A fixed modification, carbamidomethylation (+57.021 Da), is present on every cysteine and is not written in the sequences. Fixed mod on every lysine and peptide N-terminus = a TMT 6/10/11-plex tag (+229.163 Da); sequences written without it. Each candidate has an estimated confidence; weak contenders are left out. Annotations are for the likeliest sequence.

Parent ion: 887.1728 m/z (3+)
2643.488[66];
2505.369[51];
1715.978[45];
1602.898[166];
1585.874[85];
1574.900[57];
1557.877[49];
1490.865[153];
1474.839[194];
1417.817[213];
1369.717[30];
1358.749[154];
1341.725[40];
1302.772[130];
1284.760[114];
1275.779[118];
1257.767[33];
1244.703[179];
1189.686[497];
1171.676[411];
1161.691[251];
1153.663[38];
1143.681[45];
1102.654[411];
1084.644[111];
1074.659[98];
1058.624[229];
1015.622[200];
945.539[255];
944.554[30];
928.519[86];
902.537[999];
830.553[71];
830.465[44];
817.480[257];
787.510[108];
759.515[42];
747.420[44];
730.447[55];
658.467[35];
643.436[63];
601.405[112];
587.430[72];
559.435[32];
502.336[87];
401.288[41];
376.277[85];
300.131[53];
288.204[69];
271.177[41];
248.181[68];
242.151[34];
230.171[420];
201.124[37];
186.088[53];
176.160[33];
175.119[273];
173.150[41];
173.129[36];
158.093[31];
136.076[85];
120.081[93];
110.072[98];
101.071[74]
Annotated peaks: y1 at 175.12 | y2 at 288.20 | y3 at 401.29 | y4 at 502.34 | y5 at 601.41 | y6 at 730.45 | y7 at 817.48 | y8 at 945.54 | y9 at 1058.62 | y14 at 1557.88 | b1 at 587.43 | b2 at 658.47 | b3 at 787.51 | b4 at 902.54 | b5 at 1015.62 | b6 at 1102.65 | b7 at 1189.69 | b8 at 1302.77 | y1-17 at 158.09 | y2-17 at 271.18 | y8-17 at 928.52 | b6-18 at 1084.64 | b7-18 at 1171.68 | b8-18 at 1284.76 | a1 at 559.44 | a3 at 759.52 | a6 at 1074.66 | a7 at 1161.69 | int. LS-28 at 173.13 | int. GQ at 186.09 | int. LS at 201.12 | int. QL at 242.15 | int. NGQ at 300.13 | immonium Q at 101.07 | whole tag at 230.17
Suggested sequence: KAEDLSSLNGQLQSEVTLLR, 99%
PTMs: only the fixed ones
Formula: C109[13C]8H201N29[15N]2O38
Error: +0.3 ppm
Explained intensity: 71%
Cleavages seen: 17 of 19
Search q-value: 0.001
Protein's organism: Homo sapiens
Residues whose order the peaks leave open: N9-Q11

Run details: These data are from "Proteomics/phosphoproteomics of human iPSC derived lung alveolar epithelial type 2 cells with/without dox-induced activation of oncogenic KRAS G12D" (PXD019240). Derived from Homo sapiens. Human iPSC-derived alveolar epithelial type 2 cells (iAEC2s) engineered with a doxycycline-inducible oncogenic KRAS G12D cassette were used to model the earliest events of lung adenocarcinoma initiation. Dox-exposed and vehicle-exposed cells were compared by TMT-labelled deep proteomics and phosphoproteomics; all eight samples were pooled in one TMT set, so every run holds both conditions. Sample conditions: strain: iPSC line with NKX2-1 GFP and SFTPC tdTomato reporters; material: iPSC-derived alveolar epithelial type 2 cells; genotype: doxycycline-inducible KRAS G12D in AAVS1; extract: whole proteome; tmt mix: doxycycline vs vehicle. Enzyme: trypsin. MS instrument: Q Exactive HF-X. The peak lists were processed by MaxQuant, which moves fragments of known charge to their 1+ m/z.